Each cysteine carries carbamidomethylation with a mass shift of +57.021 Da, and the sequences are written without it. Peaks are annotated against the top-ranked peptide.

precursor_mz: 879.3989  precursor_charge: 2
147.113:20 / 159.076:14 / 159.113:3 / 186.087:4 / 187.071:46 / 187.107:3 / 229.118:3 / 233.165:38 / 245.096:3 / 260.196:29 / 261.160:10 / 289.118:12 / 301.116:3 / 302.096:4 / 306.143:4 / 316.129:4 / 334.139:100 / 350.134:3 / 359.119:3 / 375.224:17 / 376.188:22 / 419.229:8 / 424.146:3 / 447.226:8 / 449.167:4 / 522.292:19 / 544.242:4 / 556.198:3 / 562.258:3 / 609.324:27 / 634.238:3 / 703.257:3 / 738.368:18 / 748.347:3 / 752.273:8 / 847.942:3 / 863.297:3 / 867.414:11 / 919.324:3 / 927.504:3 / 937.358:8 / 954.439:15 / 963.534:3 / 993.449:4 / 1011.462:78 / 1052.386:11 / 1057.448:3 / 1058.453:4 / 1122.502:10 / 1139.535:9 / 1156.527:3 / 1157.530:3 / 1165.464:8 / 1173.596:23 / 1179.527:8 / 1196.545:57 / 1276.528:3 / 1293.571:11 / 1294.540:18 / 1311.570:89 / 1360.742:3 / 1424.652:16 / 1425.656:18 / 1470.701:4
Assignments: 147.11 = y1+; 159.08 = a2+; 186.09 = int. GQ; 187.07 = b2+; 229.12 = int. ID; 233.17 = int. FI-CO; 260.20 = y2+; 261.16 = int. FI; 301.12 = int. DGQ; 306.14 = a3+; 316.13 = b3-H2O+; 334.14 = b3+; 350.13 = int. SFD; 375.22 = y3+; 376.19 = int. FID; 419.23 = a4+; 447.23 = b4+; 522.29 = y4+; 544.24 = b5-H2O+; 609.32 = y5+; 738.37 = y6+; 867.41 = y7+; 954.44 = y8+; 993.45 = y9-H2O+; 1011.46 = y9+; 1122.50 = y10-NH3+; 1179.53 = y11-NH3+; 1196.55 = y11+; 1293.57 = y12-H2O+; 1294.54 = y12-NH3+; 1311.57 = y12+; 1424.65 = y13+; 1425.66 = y13+ M+1
Top hit: GEFIDGQGSEESFDIK (prob. 99%)
PTMs: none
Intensity explained: 83%
Cleavages seen: 13 of 15
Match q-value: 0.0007
Protein: Phosphomannomutase (B9G79_00085, A0A1Z3N3L9)
Measured neutral mass: 1756.783 Da

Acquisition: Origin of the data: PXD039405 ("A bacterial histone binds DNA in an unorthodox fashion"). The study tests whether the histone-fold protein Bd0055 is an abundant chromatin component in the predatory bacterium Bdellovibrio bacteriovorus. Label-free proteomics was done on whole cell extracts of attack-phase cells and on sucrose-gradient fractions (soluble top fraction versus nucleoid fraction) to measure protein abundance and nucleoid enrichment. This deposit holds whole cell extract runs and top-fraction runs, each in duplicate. Sample conditions: organism: Bdellovibrio bacteriovorus; material: cells; extract: whole cell extract; method: Q Exactive, HCD, 120 min gradient. Protein cleavage by trypsin. How were the ions fragmented? By HCD.